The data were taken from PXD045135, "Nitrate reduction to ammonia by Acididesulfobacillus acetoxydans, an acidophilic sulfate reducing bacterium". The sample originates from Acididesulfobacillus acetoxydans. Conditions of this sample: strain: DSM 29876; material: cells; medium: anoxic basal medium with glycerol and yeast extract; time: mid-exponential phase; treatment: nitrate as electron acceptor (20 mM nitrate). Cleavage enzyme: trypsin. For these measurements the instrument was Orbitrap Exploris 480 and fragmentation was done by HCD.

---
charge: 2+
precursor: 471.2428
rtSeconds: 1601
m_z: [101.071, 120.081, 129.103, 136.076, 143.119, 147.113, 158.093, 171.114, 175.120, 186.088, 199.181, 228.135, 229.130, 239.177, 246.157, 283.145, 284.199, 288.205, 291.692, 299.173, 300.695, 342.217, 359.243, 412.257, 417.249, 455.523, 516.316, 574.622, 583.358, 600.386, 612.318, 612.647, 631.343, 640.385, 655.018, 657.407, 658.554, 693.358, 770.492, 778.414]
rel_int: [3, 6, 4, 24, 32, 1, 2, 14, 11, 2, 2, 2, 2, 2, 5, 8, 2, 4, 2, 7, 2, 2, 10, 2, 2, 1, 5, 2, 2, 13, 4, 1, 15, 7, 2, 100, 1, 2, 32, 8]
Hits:
1. YFDVEIR (secure, 99%)
Chemical formula: C44H64N10O13
Monoisotopic mass: 940.4654 Da
Precursor error: +6.0 ppm
Cleavages seen: 6 of 6
Source protein: Glutamate decarboxylase (DEACI_2571, A0A8S0X5T0)
Organism: Acididesulfobacillus acetoxydans
Measured neutral mass: 940.471 Da
Explained peaks: 175.120: y1; 288.205: y2; 417.249: y3; 516.316: y4; 631.343: y5; 778.414: y6; 158.093: y1-NH3; 283.145: a2; 120.081: immonium F; 136.076: immonium Y
Looks chimeric with: GLIGQIIAR, charge 2, m/z 470.80; its peaks: 171.114: b2; 246.157: y2; 284.199: b3; 359.243: y3; 600.386: y5; 657.407: y6; 770.492: y7